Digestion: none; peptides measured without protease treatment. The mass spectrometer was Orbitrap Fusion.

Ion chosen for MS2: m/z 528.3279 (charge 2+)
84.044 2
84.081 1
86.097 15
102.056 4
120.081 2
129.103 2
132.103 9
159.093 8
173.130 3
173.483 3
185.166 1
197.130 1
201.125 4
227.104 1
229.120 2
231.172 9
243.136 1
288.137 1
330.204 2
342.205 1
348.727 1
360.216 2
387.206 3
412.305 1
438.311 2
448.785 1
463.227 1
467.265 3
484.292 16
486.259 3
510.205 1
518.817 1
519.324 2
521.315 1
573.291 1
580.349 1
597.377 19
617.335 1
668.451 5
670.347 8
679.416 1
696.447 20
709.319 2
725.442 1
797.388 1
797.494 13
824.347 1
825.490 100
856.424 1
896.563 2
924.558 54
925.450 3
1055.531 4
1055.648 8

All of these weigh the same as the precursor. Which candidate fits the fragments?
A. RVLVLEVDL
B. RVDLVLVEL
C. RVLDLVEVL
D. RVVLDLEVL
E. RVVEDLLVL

Option: C; peptide: RVLDLVEVL.

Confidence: 99%
Identified fragments: Imm-E-H2O (84.044); Imm-L/I (86.097); Imm-E (102.056); y1 (132.103); int. LD (229.120); y2 (231.172); y3-H2O (342.205); b6++ (348.727); y3 (360.216); b4-NH3 (467.265); b4 (484.292); p-H2O++ (519.324); b5-NH3 (580.349); b5 (597.377); a6 (668.451); b6-NH3 (679.416); b6 (696.447); a7 (797.494); b7 (825.490); a8 (896.563); b8 (924.558); p (1055.648)
Likely interfering peptide: SLWPSPEQL (2+, m/z 528.77): b2 (201.125); b3 (387.206); y4 (486.259); y5 (573.291); y6 (670.347); b7 (797.388); y7 (856.424); b8 (925.450)